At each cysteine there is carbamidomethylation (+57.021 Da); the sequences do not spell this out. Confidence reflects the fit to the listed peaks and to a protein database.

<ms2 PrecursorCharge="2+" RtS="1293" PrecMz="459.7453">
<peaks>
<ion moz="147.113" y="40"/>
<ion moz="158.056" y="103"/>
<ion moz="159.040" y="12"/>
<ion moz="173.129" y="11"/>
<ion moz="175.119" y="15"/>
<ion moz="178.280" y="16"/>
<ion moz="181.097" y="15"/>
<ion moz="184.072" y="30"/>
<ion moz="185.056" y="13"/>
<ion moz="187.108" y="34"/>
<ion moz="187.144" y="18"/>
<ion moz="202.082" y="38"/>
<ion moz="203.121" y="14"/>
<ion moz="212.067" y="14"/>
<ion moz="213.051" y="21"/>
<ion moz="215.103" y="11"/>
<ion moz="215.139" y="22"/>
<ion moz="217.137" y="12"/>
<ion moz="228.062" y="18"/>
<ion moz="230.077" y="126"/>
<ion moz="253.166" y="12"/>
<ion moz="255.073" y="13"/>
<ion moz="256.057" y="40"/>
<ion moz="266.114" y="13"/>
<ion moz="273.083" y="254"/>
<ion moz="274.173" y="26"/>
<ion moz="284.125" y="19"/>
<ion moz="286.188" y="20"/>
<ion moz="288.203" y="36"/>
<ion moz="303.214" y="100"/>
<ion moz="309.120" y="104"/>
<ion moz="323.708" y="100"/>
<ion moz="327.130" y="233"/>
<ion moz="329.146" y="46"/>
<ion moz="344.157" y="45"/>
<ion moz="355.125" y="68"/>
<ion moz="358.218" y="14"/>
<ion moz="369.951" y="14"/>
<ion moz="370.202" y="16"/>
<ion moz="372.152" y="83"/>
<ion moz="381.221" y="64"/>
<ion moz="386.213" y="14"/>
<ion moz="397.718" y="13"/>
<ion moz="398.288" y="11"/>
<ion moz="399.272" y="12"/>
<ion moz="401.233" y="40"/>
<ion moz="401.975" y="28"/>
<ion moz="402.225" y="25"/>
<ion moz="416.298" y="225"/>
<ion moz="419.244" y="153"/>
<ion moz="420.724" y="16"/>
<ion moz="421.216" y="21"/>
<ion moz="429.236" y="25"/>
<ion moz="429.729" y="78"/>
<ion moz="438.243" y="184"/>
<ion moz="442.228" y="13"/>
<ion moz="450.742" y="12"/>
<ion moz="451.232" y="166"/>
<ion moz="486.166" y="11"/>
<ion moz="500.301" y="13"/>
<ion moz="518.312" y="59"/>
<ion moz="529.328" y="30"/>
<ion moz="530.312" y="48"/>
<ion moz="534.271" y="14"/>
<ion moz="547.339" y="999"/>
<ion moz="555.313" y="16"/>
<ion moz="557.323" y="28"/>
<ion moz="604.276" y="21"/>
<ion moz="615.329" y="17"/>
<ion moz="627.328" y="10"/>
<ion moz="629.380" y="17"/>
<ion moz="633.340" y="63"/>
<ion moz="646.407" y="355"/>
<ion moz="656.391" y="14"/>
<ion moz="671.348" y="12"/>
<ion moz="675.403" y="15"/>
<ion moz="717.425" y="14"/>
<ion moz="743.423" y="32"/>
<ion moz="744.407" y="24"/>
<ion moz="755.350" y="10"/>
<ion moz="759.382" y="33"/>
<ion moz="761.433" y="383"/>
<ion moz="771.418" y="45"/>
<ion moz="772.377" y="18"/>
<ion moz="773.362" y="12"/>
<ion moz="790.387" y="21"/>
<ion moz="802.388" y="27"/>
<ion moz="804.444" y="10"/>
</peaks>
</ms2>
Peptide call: [Carbamyl]-NDVMIRK (0.80)
Observed mass: 917.476 Da
Assigned peaks:
147.113	y1
158.056	b1
187.108	internal-DV-28
215.103	internal-DV
255.073	b2-18
256.057	b2-17
273.083	b2
274.173	y4^2
286.188	y2-17
303.214	y2
323.708	y5^2
344.157	a3
355.125	b3-17
372.152	b3
381.221	y6^2
398.288	y3-18
399.272	y3-17
401.233	internal-MIR
416.298	y3
450.742	precursor-18^2
451.232	precursor-17^2
486.166	b4-17
500.301	internal-VMIR
529.328	y4-18
530.312	y4-17
547.339	y4
629.380	y5-17
646.407	y5
743.423	y6-18
744.407	y6-17
755.350	b6-17
761.433	y6
772.377	b6

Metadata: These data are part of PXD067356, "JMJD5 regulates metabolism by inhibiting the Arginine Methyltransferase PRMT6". Organisms in this study: Homo sapiens and Mus musculus. Recorded for this sample: genotype: JMJD5 catalytically dead mutant. The peptides result from digestion with trypsin. Run on Orbitrap Fusion Lumos, fragmented with HCD.